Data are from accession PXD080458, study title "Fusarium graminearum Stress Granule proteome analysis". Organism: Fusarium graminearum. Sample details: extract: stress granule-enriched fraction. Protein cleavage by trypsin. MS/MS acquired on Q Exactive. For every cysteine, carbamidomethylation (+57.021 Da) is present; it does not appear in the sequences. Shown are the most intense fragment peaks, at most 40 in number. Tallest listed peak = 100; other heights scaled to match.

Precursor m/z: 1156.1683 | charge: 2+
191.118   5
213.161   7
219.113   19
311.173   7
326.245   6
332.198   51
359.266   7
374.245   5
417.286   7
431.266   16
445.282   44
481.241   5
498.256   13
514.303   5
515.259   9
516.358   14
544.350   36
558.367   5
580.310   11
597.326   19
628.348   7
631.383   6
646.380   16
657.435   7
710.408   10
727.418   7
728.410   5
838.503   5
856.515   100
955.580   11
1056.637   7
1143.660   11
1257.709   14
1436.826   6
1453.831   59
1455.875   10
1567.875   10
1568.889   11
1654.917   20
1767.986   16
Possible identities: {"AFILVISNPVNSTVPISAEVLK": "99%"}
Modified residues: none; Molecular formula: C107H179N25O31; Share of listed intensity explained: 83%; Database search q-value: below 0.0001; Neutral mass: 2310.322 Da
Peak assignments:
856.515,y8
1453.831,y14
332.198,b3
445.282,b4
544.350,b5
1654.917,y16
597.326,int PISAEV
219.113,b2
1767.986,y17
646.380,y6
1257.709,y12
516.358,a5
498.256,int PISAE
1143.660,y11
1568.889,y15 isotope
1567.875,y15
657.435,b6
417.286,a4
727.418,y14++
1056.637,y10
311.173,int NPV
213.161,int LV
359.266,y3
326.245,int ILV
191.118,a2
838.503,y8-H2O
374.245,int FIL